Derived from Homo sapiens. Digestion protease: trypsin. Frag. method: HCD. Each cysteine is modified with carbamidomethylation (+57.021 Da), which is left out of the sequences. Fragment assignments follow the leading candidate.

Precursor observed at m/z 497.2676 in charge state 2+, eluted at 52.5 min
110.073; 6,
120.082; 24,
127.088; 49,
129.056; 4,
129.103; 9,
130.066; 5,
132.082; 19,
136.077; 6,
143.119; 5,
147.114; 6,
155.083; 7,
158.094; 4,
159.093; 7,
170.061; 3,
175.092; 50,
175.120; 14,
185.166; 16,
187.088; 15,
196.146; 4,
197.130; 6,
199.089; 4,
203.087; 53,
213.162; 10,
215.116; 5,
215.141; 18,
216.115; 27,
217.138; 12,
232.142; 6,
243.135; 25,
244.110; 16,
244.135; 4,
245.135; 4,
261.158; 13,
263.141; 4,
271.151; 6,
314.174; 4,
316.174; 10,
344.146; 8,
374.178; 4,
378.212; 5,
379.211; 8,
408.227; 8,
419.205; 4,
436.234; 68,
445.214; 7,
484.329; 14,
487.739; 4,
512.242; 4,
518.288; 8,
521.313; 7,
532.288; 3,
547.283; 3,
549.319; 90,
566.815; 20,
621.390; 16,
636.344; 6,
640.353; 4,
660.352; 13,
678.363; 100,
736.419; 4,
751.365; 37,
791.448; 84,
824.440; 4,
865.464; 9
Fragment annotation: 120.082 (Imm-F), 158.094 (y_1-NH3), 175.092 (a_2), 175.120 (y_1), 203.087 (b_2), 215.116 (y_2-NH3), 215.141 (int. IE-CO), 217.138 (int. MI-CO), 232.142 (y_2), 243.135 (int. IE), 245.135 (int. MI), 316.174 (b_3), 374.178 (int. MIE), 379.211 (y_3), 419.205 (y_4-NH3), 436.234 (y_4), 445.214 (b_4), 532.288 (y_5-NH3), 549.319 (y_5), 660.352 (y_6-H2O), 678.363 (y_6), 791.448 (y_7)
Potential peptides:
* AMIELGFGR (prob. 0.99)
Molecular formula: C44H72N12O12S | Mass error: +9.4 ppm | Explained intensity: 59% | Bonds covered: 7 of 8 | From protein: Metallophosphoesterase 1 (MPPE1, Q53F39) | Taxon: Homo sapiens | Stretches of unproven order: A1-M2